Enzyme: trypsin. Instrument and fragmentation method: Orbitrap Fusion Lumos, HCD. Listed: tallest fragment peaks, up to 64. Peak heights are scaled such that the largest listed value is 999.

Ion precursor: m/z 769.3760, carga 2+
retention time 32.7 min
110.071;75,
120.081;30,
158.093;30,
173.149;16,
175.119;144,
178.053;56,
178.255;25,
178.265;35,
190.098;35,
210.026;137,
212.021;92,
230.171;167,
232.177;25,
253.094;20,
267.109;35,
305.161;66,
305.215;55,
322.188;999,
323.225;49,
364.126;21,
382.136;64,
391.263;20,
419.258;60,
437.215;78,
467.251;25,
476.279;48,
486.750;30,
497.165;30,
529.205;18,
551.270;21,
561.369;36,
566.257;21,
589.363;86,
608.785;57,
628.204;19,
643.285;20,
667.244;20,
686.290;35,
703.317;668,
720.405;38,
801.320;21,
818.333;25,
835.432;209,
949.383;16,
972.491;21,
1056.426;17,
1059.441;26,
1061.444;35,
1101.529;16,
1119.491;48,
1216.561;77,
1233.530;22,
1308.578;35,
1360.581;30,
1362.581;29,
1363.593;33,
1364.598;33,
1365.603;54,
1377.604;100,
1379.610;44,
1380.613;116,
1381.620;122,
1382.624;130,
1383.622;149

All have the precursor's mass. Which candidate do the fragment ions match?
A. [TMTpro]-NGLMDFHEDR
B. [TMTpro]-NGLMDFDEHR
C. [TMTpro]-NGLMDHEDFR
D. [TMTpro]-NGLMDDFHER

Best fit: C

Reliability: 0.99
Fragment assignments: 110.071: imm(H), 120.081: imm(F), 158.093: y1-NH3, 175.119: y1, 253.094: int. DH, 267.109: int. HE, 305.161: y2-NH3, 305.215: cleaved tag, 322.188: y2, 364.126: int. DHE-H2O, 382.136: int. DHE, 391.263: a1, 419.258: b1, 437.215: y3, 476.279: b2, 486.750: b6++, 497.165: int. DHED, 529.205: int. HEDF, 551.270: b7++, 561.369: a3, 566.257: y4, 589.363: b3, 608.785: b8++, 686.290: y5-NH3, 703.317: y5, 720.405: b4, 801.320: y6-NH3, 835.432: b5, 949.383: y7, 972.491: b6, 1101.529: b7, 1119.491: y9, 1216.561: b8